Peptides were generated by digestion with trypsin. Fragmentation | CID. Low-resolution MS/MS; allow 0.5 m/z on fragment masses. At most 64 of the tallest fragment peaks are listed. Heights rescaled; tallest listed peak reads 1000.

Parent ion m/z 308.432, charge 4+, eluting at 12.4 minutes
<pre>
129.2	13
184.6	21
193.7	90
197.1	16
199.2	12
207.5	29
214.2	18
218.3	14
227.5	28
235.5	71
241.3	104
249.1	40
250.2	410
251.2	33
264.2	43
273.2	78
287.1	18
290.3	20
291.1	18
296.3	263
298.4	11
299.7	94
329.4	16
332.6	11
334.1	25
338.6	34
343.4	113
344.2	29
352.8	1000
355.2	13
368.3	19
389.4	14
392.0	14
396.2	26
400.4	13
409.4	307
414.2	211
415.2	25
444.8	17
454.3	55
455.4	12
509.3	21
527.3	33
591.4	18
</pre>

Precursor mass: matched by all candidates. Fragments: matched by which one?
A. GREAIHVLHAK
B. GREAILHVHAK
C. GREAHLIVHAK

(B)
Match counts for b and y ions: 17 for A, 21 for B and 17 for C.

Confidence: 0.99
Fragment ions: {"352.8": "y6^2", "409.4": "y7^2", "296.3": "y5^2", "414.2": "b4", "343.4": "b3", "454.3": "y4", "264.2": "b5^2", "527.3": "b5", "396.2": "b4-H2O", "415.2": "b4 iso1", "455.4": "y4 iso1"}